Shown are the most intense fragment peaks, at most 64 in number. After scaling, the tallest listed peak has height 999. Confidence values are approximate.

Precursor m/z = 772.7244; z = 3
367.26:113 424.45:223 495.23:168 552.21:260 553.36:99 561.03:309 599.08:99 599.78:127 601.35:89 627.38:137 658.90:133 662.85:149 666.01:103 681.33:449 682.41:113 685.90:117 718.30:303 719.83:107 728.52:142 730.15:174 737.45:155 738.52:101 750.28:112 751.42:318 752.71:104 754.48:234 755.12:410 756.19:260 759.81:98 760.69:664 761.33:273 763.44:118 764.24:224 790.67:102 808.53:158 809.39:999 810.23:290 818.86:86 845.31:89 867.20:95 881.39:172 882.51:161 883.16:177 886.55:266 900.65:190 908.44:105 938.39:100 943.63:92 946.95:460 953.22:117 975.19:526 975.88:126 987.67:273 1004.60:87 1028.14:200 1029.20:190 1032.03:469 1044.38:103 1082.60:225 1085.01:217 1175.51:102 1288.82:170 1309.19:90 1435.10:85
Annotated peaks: {"367.26": "y3 +LTK(+6)", "495.23": "y5 +AG", "552.21": "y6 +G", "681.33": "y7 +E", "881.39": "y9 +TV", "790.67": "y14^2", "953.22": "y17^2 +DPL", "737.45": "b7", "1175.51": "b10 +YDC(cam)", "718.30": "b12^2 +IF", "883.16": "b15^2 +TVE", "946.95": "b17^2 +GA", "975.19": "b18^2 +G", "1032.03": "b19^2 +L", "1082.60": "b20^2 +T", "763.44": "y8-NH3", "759.81": "b13-H2O^2", "809.39": "b14-H2O^2", "553.36": "y6 iso1", "682.41": "y7 iso1"}
Best hit: NPLSDPLYDC(cam)IFTVEGAGLTK(+6)
Probability correct: 0.99
Formula: C97[13C]6H160N24O34S | Calculated monoisotopic mass: 2315.1451 Da | Error: +2.7 ppm | Matched intensity: 40% | Bonds covered: 11 of 20 | Protein match: Protein-glutamine gamma-glutamyltransferase 2 (Tgm2, P21981) | Measured neutral mass: 2315.151 Da

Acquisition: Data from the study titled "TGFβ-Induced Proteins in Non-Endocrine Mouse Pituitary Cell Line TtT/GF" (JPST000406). The sample under study is from Mus musculus. Experimental condition: strain: TtT/GF; material: cultured cells; silac mix: vehicle (light) and TGFβ (heavy); fraction: fraction 2. Peptides were generated by digestion with trypsin. Mass spectrometer: LTQ Orbitrap. The fragment scans are low resolution (about ±0.5 m/z).